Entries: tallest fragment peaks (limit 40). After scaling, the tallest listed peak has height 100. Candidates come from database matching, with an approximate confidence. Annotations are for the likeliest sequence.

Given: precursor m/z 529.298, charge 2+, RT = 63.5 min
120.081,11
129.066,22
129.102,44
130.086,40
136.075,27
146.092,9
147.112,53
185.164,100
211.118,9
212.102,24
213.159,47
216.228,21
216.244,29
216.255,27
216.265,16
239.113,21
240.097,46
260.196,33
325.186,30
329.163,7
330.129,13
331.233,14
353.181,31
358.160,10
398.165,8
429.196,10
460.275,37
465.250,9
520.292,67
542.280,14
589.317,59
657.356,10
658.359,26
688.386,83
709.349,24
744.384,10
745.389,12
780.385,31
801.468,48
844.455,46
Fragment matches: 147.112: y1, 260.196: y2, 331.233: y3, 460.275: y4, 589.317: y5, 688.386: y6, 801.468: y7, 129.102: y1-H2O, 130.086: y1-NH3, 239.113: b2-H2O, 240.097: b2-NH3, 353.181: b3-NH3, 709.349: b6-H2O, 780.385: b7-H2O, 520.292: prec-H2O^2, 185.164: internal-IV-CO, 213.159: internal-IV, 330.129: internal-EEA, 358.160: internal-VEE, 429.196: internal-VEEA
Best hit: QQIVEEALK, confident, 99%
Calculated monoisotopic mass: 1056.5815 Da | Protein match: DNA-directed RNA polymerase subunit beta' (rpoC, B9L7J7) | Location: 642-650 | Measured neutral mass: 1056.581 Da

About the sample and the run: Biological source: Nautilia sp. PV-1. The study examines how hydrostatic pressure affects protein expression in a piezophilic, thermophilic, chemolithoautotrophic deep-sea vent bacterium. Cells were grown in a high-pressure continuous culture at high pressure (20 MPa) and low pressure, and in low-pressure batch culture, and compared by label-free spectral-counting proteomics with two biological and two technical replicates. Cells lysed in Laemmli buffer with sonication and urea, SDS-PAGE gel bands trypsin-digested, peptides desalted on a precolumn and separated on a 75 µm nano column; label-free spectral counting on Q Exactive HF with nanoelectrospray. Recorded for this sample: strain: PV-1; material: cells; genome: NZ_CP026530. Digestion: trypsin. Measurements were performed with Q Exactive HF as the instrument.